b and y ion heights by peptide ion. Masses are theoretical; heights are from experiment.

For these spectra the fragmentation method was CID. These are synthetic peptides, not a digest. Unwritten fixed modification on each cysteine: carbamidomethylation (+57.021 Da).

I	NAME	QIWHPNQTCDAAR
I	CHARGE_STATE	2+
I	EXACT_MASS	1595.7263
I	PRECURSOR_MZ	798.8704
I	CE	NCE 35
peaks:
- 317.193,14 y3
- 411.182,3 y7^2+
- 428.229,5 b3
- 503.249,1 b8^2+
- 516.730,2 y9^2+
- 565.288,13 b4
- 585.259,16 y10^2+
- 592.251,2 y5
- 678.299,27 y11^2+
- 693.298,5 y6
- 734.841,7 y12^2+
- 776.384,4 b6
- 821.357,3 y7
- 935.400,4 y8
- 1032.453,100 y9
- 1169.512,16 y10
- 1280.548,6 b10
- 1355.591,5 y11
- 1422.622,1 b12
//

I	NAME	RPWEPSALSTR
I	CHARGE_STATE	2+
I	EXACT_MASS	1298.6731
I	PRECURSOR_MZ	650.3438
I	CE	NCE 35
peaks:
- 254.161,7 b2
- 276.167,5 y2
- 317.680,1 y6^2+
- 363.199,6 y3
- 366.206,2 y7^2+
- 412.706,2 b7^2+
- 430.727,2 y8^2+
- 440.240,5 b3
- 469.248,8 b8^2+
- 476.283,5 y4
- 512.764,8 b9^2+
- 523.767,3 y9^2+
- 547.320,6 y5
- 563.288,4 b10^2+
- 569.283,52 b4
- 572.293,16 y10^2+
- 634.352,11 y6
- 666.336,2 b5
- 731.405,100 y7
- 753.368,6 b6
- 824.405,23 b7
- 860.447,33 y8
- 937.489,32 b8
- 1024.521,18 b9
- 1046.526,18 y9
- 1125.569,20 b10
- 1143.579,79 y10
//

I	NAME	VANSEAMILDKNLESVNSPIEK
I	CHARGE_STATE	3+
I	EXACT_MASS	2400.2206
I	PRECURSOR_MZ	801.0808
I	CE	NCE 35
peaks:
- 243.650,1 y4^2+
- 276.155,2 y2
- 285.156,2 b3
- 372.188,2 b4
- 437.237,2 y8^2+
- 486.292,27 y4
- 501.230,8 b5
- 501.759,4 y9^2+
- 558.301,3 y10^2+
- 572.267,4 b6
- 573.324,30 y5
- 586.803,4 b11^2+
- 615.322,4 y11^2+
- 643.824,27 b12^2+
- 679.370,10 y12^2+
- 687.367,100 y6
- 700.366,52 b13^2+
- 703.308,5 b7
- 736.883,9 y13^2+
- 764.887,74 b14^2+
- 786.436,27 y7
- 793.425,12 y14^2+
- 808.403,6 b15^2+
- 816.392,6 b8
- 849.967,39 y15^2+
- 857.938,15 b16^2+
- 873.468,86 y8
- 915.487,38 y16^2+
- 929.476,9 b9
- 951.006,45 y17^2+
- 958.475,45 b18^2+
- 1002.510,52 y9
- 1007.002,7 b19^2+
- 1015.527,15 y18^2+
- 1044.503,6 b10
- 1059.043,8 y19^2+
- 1063.544,10 b20^2+
- 1115.594,23 y10
- 1128.065,25 b21^2+
- 1151.583,8 y21^2+
- 1172.598,4 b11
- 1229.637,4 y11
- 1286.641,9 b12
- 1399.725,7 b13
- 1528.768,3 b14
//

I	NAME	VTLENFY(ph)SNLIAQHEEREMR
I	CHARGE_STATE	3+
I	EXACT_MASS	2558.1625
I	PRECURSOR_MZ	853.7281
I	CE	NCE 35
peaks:
- 296.155,6 y4^2+
- 306.159,4 y2
- 360.677,2 y5^2+
- 425.198,3 y6^2+
- 435.202,1 y3
- 443.250,4 b4
- 493.727,4 y7^2+
- 557.293,2 b5
- 557.757,5 y8^2+
- 591.303,2 y4
- 593.275,26 y9^2+
- 649.817,14 y10^2+
- 704.361,3 b6
- 706.359,18 y11^2+
- 720.346,3 y5
- 763.381,10 y12^2+
- 806.897,20 y13^2+
- 920.419,1 b15^2+
- 928.411,25 y14^2+
- 947.391,3 b7
- 984.941,2 b16^2+
- 986.447,2 y7
- 1001.946,22 y15^2+
- 1058.967,100 y16^2+
- 1062.991,2 b17^2+
- 1114.506,33 y8
- 1127.512,6 b18^2+
- 1180.031,44 y18^2+
- 1185.543,3 y9
- 1193.033,1 b19^2+
- 1230.554,5 y19^2+
- 1261.550,2 b10
- 1374.634,1 b11
//

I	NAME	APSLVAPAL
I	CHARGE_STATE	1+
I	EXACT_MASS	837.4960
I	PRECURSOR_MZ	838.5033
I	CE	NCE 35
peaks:
- 300.192,8 y3
- 369.213,7 b4
- 371.229,13 y4
- 468.282,24 b5
- 470.297,2 y5
- 539.319,100 b6
- 583.381,1 y6
- 636.372,5 b7
- 670.413,1 y7
- 707.409,20 b8
//

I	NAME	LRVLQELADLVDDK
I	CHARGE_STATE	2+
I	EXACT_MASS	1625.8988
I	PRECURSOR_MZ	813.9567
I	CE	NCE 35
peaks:
- 262.140,18 y2
- 270.192,2 b2
- 369.261,1 b3
- 377.167,18 y3
- 426.769,1 b7^2+
- 462.287,2 b8^2+
- 476.235,9 y4
- 482.345,4 b4
- 519.801,4 b9^2+
- 576.343,2 b10^2+
- 589.319,50 y5
- 610.404,7 b5
- 683.390,1 b12^2+
- 704.346,12 y6
- 739.446,18 b6
- 740.904,5 b13^2+
- 757.415,3 y13^2+
- 775.383,10 y7
- 852.530,14 b7
- 888.467,10 y8
- 923.567,19 b8
- 1017.510,5 y9
- 1038.594,100 b9
- 1145.568,2 y10
- 1151.678,29 b10
- 1250.747,42 b11
- 1258.652,3 y11
- 1357.721,5 y12
- 1365.774,62 b12
- 1480.801,26 b13
//

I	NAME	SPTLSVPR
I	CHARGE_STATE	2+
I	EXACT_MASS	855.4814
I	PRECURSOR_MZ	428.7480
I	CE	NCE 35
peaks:
- 175.119,3 y1
- 185.092,13 b2
- 229.640,17 y4^2+
- 272.172,16 y2
- 286.140,7 b3
- 336.706,9 y6^2+
- 371.240,21 y3
- 385.232,31 y7^2+
- 399.224,16 b4
- 458.272,100 y4
- 486.256,7 b5
- 571.356,27 y5
- 585.324,3 b6
- 672.404,30 y6
- 682.377,1 b7
- 769.457,1 y7
//

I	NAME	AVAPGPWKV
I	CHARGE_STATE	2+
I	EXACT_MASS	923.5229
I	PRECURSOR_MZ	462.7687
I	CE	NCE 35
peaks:
- 171.113,37 b2
- 242.150,40 b3
- 246.181,17 y2
- 339.203,1 b4
- 342.197,25 y6^2+
- 377.716,76 y7^2+
- 396.224,3 b5
- 404.229,7 b8^2+
- 427.250,2 y8^2+
- 432.261,1 y3
- 529.313,3 y4
- 586.335,3 y5
- 679.356,22 b7
- 683.388,100 y6
- 754.425,62 y7
- 807.451,9 b8
//

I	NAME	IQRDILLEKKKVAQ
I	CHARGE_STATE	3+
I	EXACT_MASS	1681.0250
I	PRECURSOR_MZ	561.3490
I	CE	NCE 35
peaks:
- 218.114,2 y2
- 257.143,3 b4^2+
- 351.237,5 y6^2+
- 398.251,1 b3
- 445.277,2 y4
- 472.300,4 y8^2+
- 513.278,23 b4
- 528.842,1 y9^2+
- 555.338,9 b9^2+
- 573.372,6 y5
- 585.384,7 y10^2+
- 619.385,3 b10^2+
- 626.362,4 b5
- 683.432,3 b11^2+
- 701.467,4 y6
- 720.948,2 y12^2+
- 732.967,8 b12^2+
- 739.446,8 b6
- 768.485,100 b13^2+
- 830.509,4 y7
- 852.530,5 b7
- 943.594,1 y8
- 981.573,6 b8
- 1109.668,1 b9
//

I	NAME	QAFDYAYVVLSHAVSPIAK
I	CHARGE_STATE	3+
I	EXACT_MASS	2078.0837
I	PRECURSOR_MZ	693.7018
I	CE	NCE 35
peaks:
- 218.150,1 y2
- 331.234,1 y3
- 347.171,2 b3
- 411.745,10 y8^2+
- 428.287,9 y4
- 455.261,10 y9^2+
- 511.803,21 y10^2+
- 515.319,12 y5
- 561.338,27 y11^2+
- 610.872,39 y12^2+
- 614.387,18 y6
- 625.262,1 b5
- 685.424,34 y7
- 727.922,43 y14^2+
- 733.359,2 b13^2+
- 782.893,1 b14^2+
- 809.454,100 y15^2+
- 822.483,12 y8
- 859.362,1 b7
- 866.967,47 y16^2+
- 874.936,2 b16^2+
- 909.515,19 y9
- 931.478,2 b17^2+
- 940.501,95 y17^2+
- 958.430,11 b8
- 966.996,4 b18^2+
- 976.020,3 y18^2+
- 1022.599,6 y10
- 1121.668,3 y11
//

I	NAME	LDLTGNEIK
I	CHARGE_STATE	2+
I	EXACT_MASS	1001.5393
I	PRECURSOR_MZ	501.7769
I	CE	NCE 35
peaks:
- 147.113,2 y1
- 229.118,37 b2
- 260.197,9 y2
- 342.202,19 b3
- 387.721,20 y7^2+
- 389.239,2 y3
- 443.250,21 b4
- 560.304,74 y5
- 661.352,81 y6
- 743.357,5 b7
- 774.436,100 y7
- 856.441,6 b8
- 889.463,14 y8
//